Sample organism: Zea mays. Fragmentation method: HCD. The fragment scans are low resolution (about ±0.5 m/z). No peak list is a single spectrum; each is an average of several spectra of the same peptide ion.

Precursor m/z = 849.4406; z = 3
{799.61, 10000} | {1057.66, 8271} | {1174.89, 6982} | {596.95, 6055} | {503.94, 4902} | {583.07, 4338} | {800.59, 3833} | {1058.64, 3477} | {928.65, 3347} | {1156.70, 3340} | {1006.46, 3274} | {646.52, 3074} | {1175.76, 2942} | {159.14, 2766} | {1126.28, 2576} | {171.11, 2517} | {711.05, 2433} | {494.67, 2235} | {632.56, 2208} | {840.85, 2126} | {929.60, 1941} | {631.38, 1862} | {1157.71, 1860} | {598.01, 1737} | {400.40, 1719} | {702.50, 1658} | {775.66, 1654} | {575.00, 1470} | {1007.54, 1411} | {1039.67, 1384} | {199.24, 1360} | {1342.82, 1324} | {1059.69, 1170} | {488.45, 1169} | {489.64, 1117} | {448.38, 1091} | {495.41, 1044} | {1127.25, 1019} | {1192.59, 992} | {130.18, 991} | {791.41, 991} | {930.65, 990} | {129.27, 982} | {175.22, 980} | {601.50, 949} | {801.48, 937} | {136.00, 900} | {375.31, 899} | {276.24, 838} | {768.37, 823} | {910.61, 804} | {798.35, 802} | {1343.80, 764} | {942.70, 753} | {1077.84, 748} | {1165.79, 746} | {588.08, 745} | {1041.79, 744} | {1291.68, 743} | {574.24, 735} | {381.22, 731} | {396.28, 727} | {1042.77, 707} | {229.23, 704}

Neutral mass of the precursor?
First m/z − 1.00728, then × 3: 2545.300 Da.

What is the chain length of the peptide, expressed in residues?
22 residues in total.

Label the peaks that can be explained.
immonium W 159.14
a2 171.11
y1 175.22
b2 199.24
y2 276.24
y3 375.31
y7^2 400.40
y4 488.45
b9^2 495.41
y5 601.50
y6 702.50
y7 799.61
y7 isotope 800.59
y8-18 910.61
y8 928.65
y8 isotope 929.60
y9-18 1039.67
y9 1057.66
y9 isotope 1058.64
y19^2 1126.28
y10 1156.70
y10 isotope 1157.71
y20-18^2 1165.79
y20^2 1174.89
y11 1342.82
y11 isotope 1343.80

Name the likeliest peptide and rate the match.
VVPPGELHC(cam)SQWVEEPTLLVTR
How sure: firm
Close rivals: n/a

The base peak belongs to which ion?
Peak m/z 799.61 -> y7: the last 7 residues (PTLLVTR), charge 1+.

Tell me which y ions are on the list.
y1, y2, y3, y4, y5, y6, y7, y8, y9, y10, y11, y19 and y20.

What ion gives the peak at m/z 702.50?
The signal at m/z 702.50 corresponds to y6, namely the last 6 residues (TLLVTR), charge 1+.

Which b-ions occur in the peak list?
b2 and b9.